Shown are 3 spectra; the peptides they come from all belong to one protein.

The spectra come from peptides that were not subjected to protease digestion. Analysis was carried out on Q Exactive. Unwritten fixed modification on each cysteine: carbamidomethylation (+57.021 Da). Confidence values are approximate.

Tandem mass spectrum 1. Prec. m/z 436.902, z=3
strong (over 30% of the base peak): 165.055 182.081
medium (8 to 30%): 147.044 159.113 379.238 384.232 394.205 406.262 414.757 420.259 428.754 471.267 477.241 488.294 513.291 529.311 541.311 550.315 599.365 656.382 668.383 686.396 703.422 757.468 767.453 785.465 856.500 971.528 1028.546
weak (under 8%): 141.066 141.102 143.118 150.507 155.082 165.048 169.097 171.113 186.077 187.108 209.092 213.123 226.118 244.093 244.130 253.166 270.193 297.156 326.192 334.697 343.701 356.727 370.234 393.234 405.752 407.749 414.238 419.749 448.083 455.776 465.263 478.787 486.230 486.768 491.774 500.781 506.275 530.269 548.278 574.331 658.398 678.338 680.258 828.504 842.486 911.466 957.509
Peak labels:
ion	m/z
y1	182.081
internal ADG	244.093
b2-NH3	253.166
b2	270.193
b6-H2O++	334.697
b6++	343.701
b3	384.232
b7++	393.234
b8-H2O++	419.749
b8++	428.754
b4	471.267
b5	599.365
a6	658.398
b6-H2O	668.383
b6	686.396
a7	757.468
b7-H2O	767.453
b7	785.465
a8	828.504
b8	856.500
b9	971.528
b10	1028.546
Assignment: LRNSKSVADGVY
P(correct): 99%

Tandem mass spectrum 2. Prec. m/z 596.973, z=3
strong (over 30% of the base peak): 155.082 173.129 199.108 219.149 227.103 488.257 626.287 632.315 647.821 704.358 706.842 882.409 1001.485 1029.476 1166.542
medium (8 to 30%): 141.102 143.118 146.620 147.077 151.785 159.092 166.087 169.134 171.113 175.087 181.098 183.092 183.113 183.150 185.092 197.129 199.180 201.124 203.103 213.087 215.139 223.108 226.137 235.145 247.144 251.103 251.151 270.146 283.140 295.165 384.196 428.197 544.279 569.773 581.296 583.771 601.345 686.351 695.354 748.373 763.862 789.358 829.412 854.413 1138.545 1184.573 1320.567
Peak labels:
ion	m/z
a2	219.149
b2	247.144
y2	295.165
b9++	583.771
b5	632.315
b10++	647.821
b11-H2O++	695.354
b11++	704.358
b13++	829.412
a7	854.413
b7	882.409
a8	1001.485
b8	1029.476
a9	1138.545
b9	1166.542
Assignment: FVNRDYSFHKLSYL
P(correct): 99%

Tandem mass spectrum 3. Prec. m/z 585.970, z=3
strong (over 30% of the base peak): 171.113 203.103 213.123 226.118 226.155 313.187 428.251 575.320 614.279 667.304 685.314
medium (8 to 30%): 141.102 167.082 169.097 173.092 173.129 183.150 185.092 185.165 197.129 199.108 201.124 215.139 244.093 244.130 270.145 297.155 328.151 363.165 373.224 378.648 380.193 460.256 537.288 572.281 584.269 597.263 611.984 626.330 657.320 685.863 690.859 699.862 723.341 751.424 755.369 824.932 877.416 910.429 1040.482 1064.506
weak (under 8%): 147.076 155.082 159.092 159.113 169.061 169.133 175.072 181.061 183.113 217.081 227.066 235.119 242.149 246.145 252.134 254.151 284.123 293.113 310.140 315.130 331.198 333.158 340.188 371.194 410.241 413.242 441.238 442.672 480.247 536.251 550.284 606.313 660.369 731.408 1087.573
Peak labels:
ion	m/z
a2	171.113
y2-H2O	185.092
b2	199.108
y2	203.103
a3	242.149
b3-H2O	252.134
b3	270.145
internal APQ	297.155
y3-H2O	313.187
internal NEA	315.130
y3	331.198
b4	371.194
internal FPK	373.224
y4-H2O	410.241
y4	428.251
internal FPKS	460.256
y5	575.320
internal PATNEA	584.269
b6	614.279
a7	657.320
b7-H2O	667.304
b7	685.314
b9	910.429
b11-H2O	1064.506
Assignment: TPATNEAPQATVFPKSP
P(correct): 99%

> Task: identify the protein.
H-2 class II histocompatibility antigen, A-B alpha chain (H2-Aa, P14434, Mus musculus).

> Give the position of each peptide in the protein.
TPATNEAPQATVFPKSP (107-123), LRNSKSVADGVY (149-160), FVNRDYSFHKLSYL (165-178).

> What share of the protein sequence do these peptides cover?
Coverage 17% (43/256 residues).